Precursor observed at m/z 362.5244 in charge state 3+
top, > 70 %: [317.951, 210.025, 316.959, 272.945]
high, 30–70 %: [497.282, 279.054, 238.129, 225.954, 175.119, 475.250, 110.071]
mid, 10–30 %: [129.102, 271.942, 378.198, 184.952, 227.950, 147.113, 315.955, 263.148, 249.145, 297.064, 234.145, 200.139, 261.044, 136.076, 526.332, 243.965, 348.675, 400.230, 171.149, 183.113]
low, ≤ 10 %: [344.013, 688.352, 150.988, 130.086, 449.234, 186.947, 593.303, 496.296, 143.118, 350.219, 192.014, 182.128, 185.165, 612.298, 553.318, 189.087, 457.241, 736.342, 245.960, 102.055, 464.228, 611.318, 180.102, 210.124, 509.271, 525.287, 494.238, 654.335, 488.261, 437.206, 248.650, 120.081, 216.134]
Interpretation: VLHSSSPGSSK [confident]
Mods: none; Chemical formula: C45H76N14O17; Precursor error: +0.1 ppm; Bond coverage: 6 of 10; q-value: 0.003; Neutral mass: 1084.551 Da
Interpreted peaks: y1 +K = 147.113 | y2 +S = 234.145 | y4 +GS = 378.198 | y5 +P = 475.250 | y5²⁺ = 238.129 | y8 +SSS = 736.342 | y9²⁺ +H = 437.206 | b3 +VLH = 350.219 | b6 +SSS = 611.318 | y1-H2O = 129.102 | y1-NH3 = 130.086 | y2-H2O = 216.134 | y5-H2O = 457.241 | b4-H2O²⁺ = 210.124 | b6-H2O = 593.303 | a2 = 185.165 | H immonium = 110.071

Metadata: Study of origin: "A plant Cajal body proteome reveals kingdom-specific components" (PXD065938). Sample source (organism): Nicotiana benthamiana. Recorded for this sample: material: leaf nuclear fractions and isolated Cajal bodies; extract: fluorescence-activated sorted nuclei and particles, crosslink reversed; method: label-free, Orbitrap Exploris 480, top20 HCD; pooled peak list. Digestion: trypsin. Processing: isotope clusters collapsed and converted to charge 1; other peaks left as measured.